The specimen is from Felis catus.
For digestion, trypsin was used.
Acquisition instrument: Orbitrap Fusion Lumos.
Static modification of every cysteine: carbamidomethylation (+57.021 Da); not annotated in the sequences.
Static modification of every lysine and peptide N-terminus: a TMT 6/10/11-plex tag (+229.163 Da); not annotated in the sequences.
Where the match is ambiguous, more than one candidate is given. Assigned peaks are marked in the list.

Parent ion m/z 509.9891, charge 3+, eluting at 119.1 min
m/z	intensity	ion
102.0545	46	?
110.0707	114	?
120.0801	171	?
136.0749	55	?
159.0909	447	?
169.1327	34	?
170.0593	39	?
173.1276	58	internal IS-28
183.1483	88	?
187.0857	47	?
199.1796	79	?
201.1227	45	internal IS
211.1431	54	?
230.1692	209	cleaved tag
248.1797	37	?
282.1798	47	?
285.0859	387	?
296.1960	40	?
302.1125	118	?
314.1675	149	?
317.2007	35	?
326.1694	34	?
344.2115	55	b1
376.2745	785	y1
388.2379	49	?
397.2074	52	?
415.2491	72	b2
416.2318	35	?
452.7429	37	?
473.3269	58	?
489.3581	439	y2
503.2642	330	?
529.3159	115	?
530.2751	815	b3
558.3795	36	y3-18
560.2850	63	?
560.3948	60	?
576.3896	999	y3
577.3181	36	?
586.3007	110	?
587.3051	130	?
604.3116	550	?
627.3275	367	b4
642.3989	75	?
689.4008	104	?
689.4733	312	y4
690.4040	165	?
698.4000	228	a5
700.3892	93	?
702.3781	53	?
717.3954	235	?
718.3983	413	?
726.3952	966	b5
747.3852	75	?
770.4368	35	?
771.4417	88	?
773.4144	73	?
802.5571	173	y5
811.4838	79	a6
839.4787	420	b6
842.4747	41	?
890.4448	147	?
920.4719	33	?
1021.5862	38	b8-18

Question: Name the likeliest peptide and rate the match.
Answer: NADPVLISLK
Confidence: 99%

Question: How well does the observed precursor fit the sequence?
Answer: Calc. m/z 509.9885, error +1.1 ppm.

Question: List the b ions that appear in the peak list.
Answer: b1, b2, b3, b4, b5 and b6.

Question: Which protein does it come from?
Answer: Coronin (A0ABI8A3Z4), residues 503 to 512; the same sequence is also encoded elsewhere (other genes: 6).